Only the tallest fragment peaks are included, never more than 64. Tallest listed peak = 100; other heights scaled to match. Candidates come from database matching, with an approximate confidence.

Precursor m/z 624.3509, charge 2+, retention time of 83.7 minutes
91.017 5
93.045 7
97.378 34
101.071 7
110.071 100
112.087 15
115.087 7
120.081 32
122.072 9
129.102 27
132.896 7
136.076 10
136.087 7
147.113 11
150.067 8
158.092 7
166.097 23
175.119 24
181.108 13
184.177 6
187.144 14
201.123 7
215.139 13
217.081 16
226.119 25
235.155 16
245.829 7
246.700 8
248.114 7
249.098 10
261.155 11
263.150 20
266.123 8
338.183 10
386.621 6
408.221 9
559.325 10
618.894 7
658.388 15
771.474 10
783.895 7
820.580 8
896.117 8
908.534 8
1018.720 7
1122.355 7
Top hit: PQNHLVEVVGR
ID confidence: 99%
Could also be: none found
Modifications: none | Formula: C54H90N18O16 | Error: +7.2 ppm | Explained intensity: 35% | Cleavages seen: 6 of 10 | Taxon: Chlamydomonas reinhardtii | Measured neutral mass: 1246.687 Da | Specificity: one end was not made by the enzyme | Order not fixed by the main ion series: P1-Q2, E7-G10
Peak identities: 175.12 y1; 559.33 y5; 658.39 y6; 771.47 y7; 908.53 y8; 226.12 b2; 158.09 y1-NH3; 101.07 immonium Q; 110.07 immonium H; 112.09 immonium R-NH3

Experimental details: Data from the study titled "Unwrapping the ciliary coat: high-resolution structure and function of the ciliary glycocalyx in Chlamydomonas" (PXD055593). Species: Chlamydomonas reinhardtii. Experimental condition: strain: M32; genotype: wild type; material: isolated cilia. Cleaved with trypsin. Instrument used: Q Exactive HF. Fragmentation used: HCD.